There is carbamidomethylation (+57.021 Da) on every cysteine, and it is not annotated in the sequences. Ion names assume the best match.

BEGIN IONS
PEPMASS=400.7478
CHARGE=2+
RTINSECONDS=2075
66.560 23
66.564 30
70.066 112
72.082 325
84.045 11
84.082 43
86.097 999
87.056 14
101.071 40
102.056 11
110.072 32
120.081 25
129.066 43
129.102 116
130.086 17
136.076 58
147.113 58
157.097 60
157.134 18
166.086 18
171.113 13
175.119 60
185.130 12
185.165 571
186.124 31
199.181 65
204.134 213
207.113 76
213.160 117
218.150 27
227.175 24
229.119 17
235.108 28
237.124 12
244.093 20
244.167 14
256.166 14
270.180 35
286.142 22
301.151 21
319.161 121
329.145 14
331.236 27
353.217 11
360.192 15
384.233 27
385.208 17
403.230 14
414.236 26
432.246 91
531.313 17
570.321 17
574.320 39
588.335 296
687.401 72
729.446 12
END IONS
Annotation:
72.082 → Imm-V
84.082 → Imm-K-NH3
86.097 → Imm-L/I
129.102 → y1-H2O
130.086 → y1-NH3
147.113 → y1
157.097 → internal-VG
185.165 → a2
186.124 → y2-H2O
204.134 → y2
213.160 → b2
229.119 → internal-LD
256.166 → internal-VGV
270.180 → b3
286.142 → internal-LDG
301.151 → y3-H2O
319.161 → y3
385.208 → internal-GVLD
414.236 → y4-H2O
432.246 → y4
531.313 → y5
570.321 → y6-H2O
588.335 → y6
687.401 → y7
Suggested sequence: LVGVLDGK
Match probability: 0.99
PTMs: none | Precursor error: +0.9 ppm | Share of listed intensity explained: 78% | Cleavages seen: 7 of 7 | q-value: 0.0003 | Species: Myxococcus xanthus | Measured neutral mass: 799.481 Da

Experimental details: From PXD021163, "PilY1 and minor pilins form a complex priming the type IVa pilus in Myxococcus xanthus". Derived from Myxococcus xanthus DK 1622. The sample: strain: DK1622 derivative. Digestion was done with trypsin. Mass spectrometer: Q Exactive.